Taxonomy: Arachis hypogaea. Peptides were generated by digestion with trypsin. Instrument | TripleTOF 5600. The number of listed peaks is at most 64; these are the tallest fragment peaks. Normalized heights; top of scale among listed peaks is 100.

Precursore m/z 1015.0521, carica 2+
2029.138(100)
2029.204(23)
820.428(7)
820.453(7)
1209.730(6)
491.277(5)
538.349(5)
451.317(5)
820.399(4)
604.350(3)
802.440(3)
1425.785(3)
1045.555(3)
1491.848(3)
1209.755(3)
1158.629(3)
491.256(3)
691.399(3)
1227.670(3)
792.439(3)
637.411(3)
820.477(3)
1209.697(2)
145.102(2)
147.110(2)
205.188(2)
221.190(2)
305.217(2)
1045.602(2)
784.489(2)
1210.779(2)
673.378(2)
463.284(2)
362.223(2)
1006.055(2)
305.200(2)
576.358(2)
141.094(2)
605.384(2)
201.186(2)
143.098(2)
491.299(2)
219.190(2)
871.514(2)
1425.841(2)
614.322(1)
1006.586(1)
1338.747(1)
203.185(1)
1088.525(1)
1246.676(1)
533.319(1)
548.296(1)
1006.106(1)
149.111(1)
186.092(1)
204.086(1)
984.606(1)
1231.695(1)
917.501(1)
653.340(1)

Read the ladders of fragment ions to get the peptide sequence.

The precursor's neutral mass is 2028.090 Da, given m/z 1015.0521 and charge 2+.

Here is the y series, read from the C-terminus and starting from water plus a proton (19.018):
y1 451.317: +432.299 = K(+304.21)
y2 538.349: +87.032 = S
y3 637.411: +99.062 = V
y4 784.489: +147.078 = F
y5 871.514: +87.025 = S
y6 984.606: +113.092 = L/I
y8 1209.730: +225.124 = a gap that may be P + Q (this step gives no order)
y10 1425.785: +216.055 = a gap that may be D + T, or E + S (this step gives no order)
Remaining mass between the last y ion and MH+: 603.31 = an open gap

b series, N-terminal residue first, counted from a proton (1.007):
b? 491.277: +490.270 = a gap that may be W, or A + D, or E + G, after taking off the terminal +304.21 (this step gives no order)
b? 604.350: +113.073 = L/I
b? 691.399: +87.049 = S
b? 820.428: +129.029 = E
b? 1045.555: +225.127 = a gap that may be P + Q (this step gives no order)
b? 1158.629: +113.074 = L/I

Putting the steps together: [gap 490.270]LSE[gap 225.127]LSFVSK[iTRAQ8plex]. This is not a full sequence. Read L as L or I.

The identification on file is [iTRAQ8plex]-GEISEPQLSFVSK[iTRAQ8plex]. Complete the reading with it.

[iTRAQ8plex]-GE weighs 490.269, for the gap of 490.270.
PQ weighs 225.111, for the gap of 225.127.
The peptide's calculated mass is 2028.135 Da.

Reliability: secure
Assignments: 451.317 -> y1 | 463.284 -> a2 | 491.277 -> b2 | 538.349 -> y2 | 576.358 -> a3 | 604.350 -> b3 | 637.411 -> y3 | 673.378 -> b4-H2O | 691.399 -> b4 | 784.489 -> y4 | 792.439 -> a5 | 802.440 -> b5-H2O | 820.428 -> b5 | 871.514 -> y5 | 917.501 -> b6 | 984.606 -> y6 | 1006.055 -> precursor-H2O++ | 1045.555 -> b7 | 1158.629 -> b8 | 1209.730 -> y8 | 1227.670 -> b9-H2O | 1338.747 -> y9 | 1425.785 -> y10 | 2029.138 -> precursor